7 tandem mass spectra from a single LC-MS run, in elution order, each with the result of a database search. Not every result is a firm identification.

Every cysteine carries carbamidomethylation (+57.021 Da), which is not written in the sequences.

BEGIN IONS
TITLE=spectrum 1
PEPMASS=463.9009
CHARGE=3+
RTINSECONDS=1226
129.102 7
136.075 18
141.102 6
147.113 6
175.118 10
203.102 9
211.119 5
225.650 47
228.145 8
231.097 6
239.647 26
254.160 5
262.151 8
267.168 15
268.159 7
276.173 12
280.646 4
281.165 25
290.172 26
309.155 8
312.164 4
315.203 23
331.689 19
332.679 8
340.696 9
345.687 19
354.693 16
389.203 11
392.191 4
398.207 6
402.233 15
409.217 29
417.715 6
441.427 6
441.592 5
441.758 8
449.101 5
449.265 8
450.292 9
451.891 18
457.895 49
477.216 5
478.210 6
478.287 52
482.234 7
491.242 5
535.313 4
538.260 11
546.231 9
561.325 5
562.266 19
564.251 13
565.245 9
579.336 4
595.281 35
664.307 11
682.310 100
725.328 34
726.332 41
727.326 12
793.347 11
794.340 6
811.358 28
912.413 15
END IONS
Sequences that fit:
  ARLHTESGEFSR (almost certain, 99%)
Interpreted peaks: 682.310 (y6), 478.287 (b4), 457.895 (parent-H2O^3), 595.281 (y5), 409.217 (y3), 811.358 (y7), 239.647 (b4^2), 290.172 (b5^2), 281.165 (b5-H2O^2), 345.687 (b6-H2O^2), 354.693 (b6^2), 912.413 (y8), 793.347 (y7-H2O), 538.260 (y4), 664.307 (y6-H2O), 389.203 (b7-H2O^2), 175.118 (y1), 450.292 (a4), 203.102 (internal-TE-CO), 228.145 (b2), 262.151 (y2), 482.234 (b9-H2O^2), 398.207 (b7^2), 794.340 (y7-NH3), 231.097 (internal-TE), 417.715 (b8-H2O^2), 561.325 (b5-H2O), 211.119 (b2-NH3), 491.242 (b9^2), 579.336 (b5), 392.191 (y3-NH3)

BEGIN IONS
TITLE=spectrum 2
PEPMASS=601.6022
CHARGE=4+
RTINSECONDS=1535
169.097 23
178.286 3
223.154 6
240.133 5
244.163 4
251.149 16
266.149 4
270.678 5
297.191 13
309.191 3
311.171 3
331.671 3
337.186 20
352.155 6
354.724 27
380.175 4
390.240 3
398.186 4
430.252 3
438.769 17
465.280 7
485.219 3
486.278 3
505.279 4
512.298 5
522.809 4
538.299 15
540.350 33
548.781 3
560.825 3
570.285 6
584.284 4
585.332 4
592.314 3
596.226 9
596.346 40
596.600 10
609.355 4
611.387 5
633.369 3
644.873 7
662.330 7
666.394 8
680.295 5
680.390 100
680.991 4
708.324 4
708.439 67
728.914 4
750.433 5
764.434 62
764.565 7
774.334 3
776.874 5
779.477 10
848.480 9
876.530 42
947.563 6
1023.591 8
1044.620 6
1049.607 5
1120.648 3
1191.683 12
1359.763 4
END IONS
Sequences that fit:
  KDVK[+114.0429]KPAAAPAPAPAPAPAPAKPK (about even, 50%)
  K[+114.0429]DVKKPAAAPAPAPAPAPAPAKPK (about even, 45%)
Interpreted peaks (top candidate): 680.390 (b13^2), 708.439 (y7), 764.434 (b15^2), 876.530 (y9), 596.346 (b11^2), 540.350 (y5), 354.724 (y7^2), 169.097 (internal-PA), 337.186 (internal-APAP), 438.769 (y9^2), 297.191 (internal-KPA), 1191.683 (b11), 779.477 (y8), 848.480 (b17^2), 1023.591 (b9), 644.873 (b12^2), 465.280 (internal-PAPAK), 1044.620 (y11), 947.563 (y10), 611.387 (y6), 512.298 (b9^2), 270.678 (y5^2), 240.133 (internal-PAA), 728.914 (b14^2), 266.149 (internal-PAP), 505.279 (internal-PAPAPA), 1359.763 (b13), 585.332 (b4), 522.809 (y11^2), 244.163 (y2), 486.278 (b14^3), 560.825 (b10^2), 1120.648 (b10), 390.240 (y8^2), 430.252 (b12^3), 311.171 (internal-PAAA)

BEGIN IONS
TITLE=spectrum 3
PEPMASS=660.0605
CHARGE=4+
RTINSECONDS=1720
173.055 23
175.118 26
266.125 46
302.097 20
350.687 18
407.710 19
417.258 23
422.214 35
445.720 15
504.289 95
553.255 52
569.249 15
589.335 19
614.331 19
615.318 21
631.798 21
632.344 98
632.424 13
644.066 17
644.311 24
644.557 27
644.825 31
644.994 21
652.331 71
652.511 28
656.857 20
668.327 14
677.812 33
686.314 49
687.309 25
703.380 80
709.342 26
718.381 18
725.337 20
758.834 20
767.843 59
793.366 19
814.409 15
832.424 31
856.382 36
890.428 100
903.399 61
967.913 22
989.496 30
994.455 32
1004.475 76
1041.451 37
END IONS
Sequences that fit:
  HQGVMVGM[+15.9949]GQKDSYVGDEAQSK[+114.0429]R (more likely than not, 80%)
  HQGVM[+15.9949]VGMGQKDSYVGDEAQSK[+114.0429]R (less likely, 20%)
Interpreted peaks (top candidate): 632.344 (y4), 504.289 (y3), 703.380 (y5), 1004.475 (y8), 652.331 (b6), 903.399 (b17^2), 767.843 (b14^2), 553.255 (b5), 686.314 (b13^2), 266.125 (b2), 1041.451 (b10), 856.382 (b8), 422.214 (b4), 832.424 (y6), 175.118 (y1), 709.342 (b7), 173.055 (internal-GD), 417.258 (y2), 967.913 (b18^2), 615.318 (y4-NH3), 302.097 (internal-GDE), 758.834 (b14-H2O^2), 407.710 (y6-H2O^2), 614.331 (y4-H2O), 814.409 (y6-H2O), 668.327 (y11-H2O^2)

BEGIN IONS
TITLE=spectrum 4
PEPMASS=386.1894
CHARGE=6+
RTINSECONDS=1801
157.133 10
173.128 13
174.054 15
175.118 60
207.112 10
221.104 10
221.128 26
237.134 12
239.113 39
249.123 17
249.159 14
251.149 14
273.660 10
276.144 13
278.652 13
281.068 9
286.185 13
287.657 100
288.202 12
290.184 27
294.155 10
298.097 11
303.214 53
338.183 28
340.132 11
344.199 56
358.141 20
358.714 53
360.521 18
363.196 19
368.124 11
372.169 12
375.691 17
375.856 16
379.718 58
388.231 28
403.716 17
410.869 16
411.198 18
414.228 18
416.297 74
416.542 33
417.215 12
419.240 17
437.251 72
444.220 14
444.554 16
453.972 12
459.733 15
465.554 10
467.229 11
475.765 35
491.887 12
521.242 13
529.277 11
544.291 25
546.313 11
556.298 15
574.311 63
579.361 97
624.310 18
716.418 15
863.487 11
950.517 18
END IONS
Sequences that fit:
  HTVVHLACM[+15.9949]CHSFHYIKR (almost certain, 99%)
Interpreted peaks: 287.657 (b5^2), 579.361 (y4), 416.297 (y3), 437.251 (b4), 574.311 (b5), 175.118 (y1), 379.718 (b7^2), 344.199 (b6^2), 358.714 (y5^2), 303.214 (y2), 239.113 (b2), 475.765 (y7^2), 416.542 (y9^3), 338.183 (b3), 290.184 (y4^2), 544.291 (y8^2), 363.196 (y8^3), 950.517 (y7), 624.310 (y9^2), 419.240 (b4-H2O), 716.418 (y5), 556.298 (b5-H2O), 459.733 (b8^2), 251.149 (internal-HL), 286.185 (y2-NH3), 278.652 (b5-H2O^2), 372.169 (internal-HSF), 237.134 (internal-VH), 298.097 (internal-CH), 863.487 (y6), 546.313 (a5), 465.554 (y10^3), 221.104 (b2-H2O)

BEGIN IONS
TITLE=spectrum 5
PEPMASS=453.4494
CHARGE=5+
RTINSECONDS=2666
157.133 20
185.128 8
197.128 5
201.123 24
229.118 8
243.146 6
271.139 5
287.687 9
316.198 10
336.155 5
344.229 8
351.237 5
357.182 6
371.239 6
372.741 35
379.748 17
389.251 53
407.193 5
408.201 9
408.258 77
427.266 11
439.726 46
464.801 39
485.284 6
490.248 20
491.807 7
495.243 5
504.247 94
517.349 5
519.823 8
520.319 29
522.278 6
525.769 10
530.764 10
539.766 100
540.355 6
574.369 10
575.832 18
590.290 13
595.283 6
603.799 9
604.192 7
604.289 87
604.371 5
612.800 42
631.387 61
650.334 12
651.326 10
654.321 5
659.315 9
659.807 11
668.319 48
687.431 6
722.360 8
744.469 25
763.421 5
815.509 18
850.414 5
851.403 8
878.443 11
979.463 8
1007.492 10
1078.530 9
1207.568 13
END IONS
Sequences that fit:
  DLQHRLDEAEQLALK[+114.0429]GGKK (about even, 45%)
  DLQHRLDEAEQIALK[+114.0429]GGKK (about even, 45%)
Interpreted peaks (top candidate): 539.766 (b9^2), 504.247 (b8^2), 604.289 (b10^2), 408.258 (y7^2), 631.387 (y5), 389.251 (y4), 668.319 (b11^2), 439.726 (b7^2), 464.801 (y8^2), 372.741 (y6^2), 520.319 (y9-NH3^2), 744.469 (y6), 201.123 (a2), 157.133 (internal-LA-CO), 815.509 (y7), 1207.568 (b10), 650.334 (b5), 427.266 (internal-ALK[+114.0429]), 659.807 (b11-NH3^2), 878.443 (b7), 1007.492 (b8), 530.764 (b9-H2O^2), 316.198 (y5^2), 659.315 (b11-H2O^2), 1078.530 (b9), 229.118 (b2), 185.128 (internal-LA), 522.278 (internal-HRLD), 485.284 (internal-K[+114.0429]GGK), 371.239 (y4-H2O), 595.283 (b10-H2O^2), 243.146 (internal-GGK), 357.182 (b3), 495.243 (b8-H2O^2), 763.421 (b6)

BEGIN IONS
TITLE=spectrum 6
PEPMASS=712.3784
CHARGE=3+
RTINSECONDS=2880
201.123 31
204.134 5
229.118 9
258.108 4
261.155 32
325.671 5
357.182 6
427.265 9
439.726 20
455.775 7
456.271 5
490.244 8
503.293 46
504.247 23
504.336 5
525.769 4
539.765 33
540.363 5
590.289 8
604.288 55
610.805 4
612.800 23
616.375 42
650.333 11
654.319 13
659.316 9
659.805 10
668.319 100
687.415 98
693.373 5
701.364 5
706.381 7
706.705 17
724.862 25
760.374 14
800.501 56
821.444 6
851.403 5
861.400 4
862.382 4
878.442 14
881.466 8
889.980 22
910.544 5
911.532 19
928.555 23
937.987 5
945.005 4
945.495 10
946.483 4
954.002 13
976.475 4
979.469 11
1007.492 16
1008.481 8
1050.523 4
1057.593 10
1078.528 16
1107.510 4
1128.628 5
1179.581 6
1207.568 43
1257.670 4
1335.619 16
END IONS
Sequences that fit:
  DLQHRLDEAEQLALK[+114.0429]GGK (about even, 50%)
  DLQHRLDEAEQIALK[+114.0429]GGK (about even, 50%)
Interpreted peaks (top candidate): 668.319 (b11^2), 687.415 (y6), 800.501 (y7), 604.288 (b10^2), 503.293 (y4), 1207.568 (b10), 616.375 (y5), 539.765 (b9^2), 261.155 (y3), 201.123 (a2), 724.862 (b12^2), 504.247 (b8^2), 928.555 (y8), 889.980 (y15^2), 439.726 (b7^2), 911.532 (y8-NH3), 706.705 (parent-NH3^3), 1335.619 (b11), 1078.528 (b9), 1007.492 (b8), 878.442 (b7), 760.374 (b13^2), 954.002 (y16^2), 650.333 (b5), 1057.593 (y9), 945.495 (y16-NH3^2), 659.805 (b11-NH3^2), 229.118 (b2), 659.316 (b11-H2O^2), 427.265 (internal-ALK[+114.0429]), 881.466 (y15-NH3^2), 706.381 (parent-H2O^3), 821.444 (y14^2), 357.182 (b3), 204.134 (y2), 456.271 (y8-NH3^2), 937.987 (b15^2), 1128.628 (y10), 325.671 (b5^2), 945.005 (y16-H2O^2), 258.108 (internal-EQ), 1050.523 (a9), 1257.670 (y11)

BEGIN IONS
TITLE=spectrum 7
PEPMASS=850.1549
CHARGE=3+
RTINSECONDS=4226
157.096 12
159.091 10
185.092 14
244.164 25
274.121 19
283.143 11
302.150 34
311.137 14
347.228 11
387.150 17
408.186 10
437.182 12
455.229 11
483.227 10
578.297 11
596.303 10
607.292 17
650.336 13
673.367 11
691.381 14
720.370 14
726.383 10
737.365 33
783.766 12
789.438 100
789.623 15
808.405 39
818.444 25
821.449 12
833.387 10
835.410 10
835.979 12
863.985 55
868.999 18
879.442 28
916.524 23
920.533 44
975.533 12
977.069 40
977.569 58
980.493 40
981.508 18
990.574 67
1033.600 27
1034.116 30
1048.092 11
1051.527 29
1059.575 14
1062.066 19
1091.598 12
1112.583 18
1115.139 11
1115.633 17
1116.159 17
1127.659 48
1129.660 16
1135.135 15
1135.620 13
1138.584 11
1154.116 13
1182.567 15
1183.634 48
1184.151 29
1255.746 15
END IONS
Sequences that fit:
  ATFYLLIGSANAAKPDLDKVISLK (highly likely, 90%)
Interpreted peaks: 977.569 (y19^2 13C), 863.985 (y17^2), 1127.659 (y10), 920.533 (y18^2), 977.069 (y19^2), 302.150 (b3-H2O), 1033.600 (y20^2), 1115.633 (y21^2 13C), 1255.746 (y11), 691.381 (b6-H2O), 1115.139 (y21^2), 347.228 (y3), 578.297 (b5-H2O), 455.229 (a4), 596.303 (b5), 483.227 (b4)

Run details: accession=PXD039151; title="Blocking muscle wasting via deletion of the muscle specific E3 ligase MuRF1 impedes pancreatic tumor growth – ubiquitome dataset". Origin (species): Mus musculus. The study asks whether the muscle-specific E3 ubiquitin ligase MuRF1 is required for muscle wasting caused by pancreatic cancer. Wild-type and MuRF1 knockout mice received orthotopic KPC pancreatic tumor cells or saline (sham), and tibialis anterior muscles were collected over tumor progression. This dataset covers the ubiquitinome, measured on pooled muscle samples per group. Sample details: material: tibialis anterior muscle (pooled); extract: diGly (K-ε-GG) ubiquitin remnant peptide enrichment. Proteins were cut into peptides with trypsin. Instrument and fragmentation method: Orbitrap Fusion Lumos, HCD.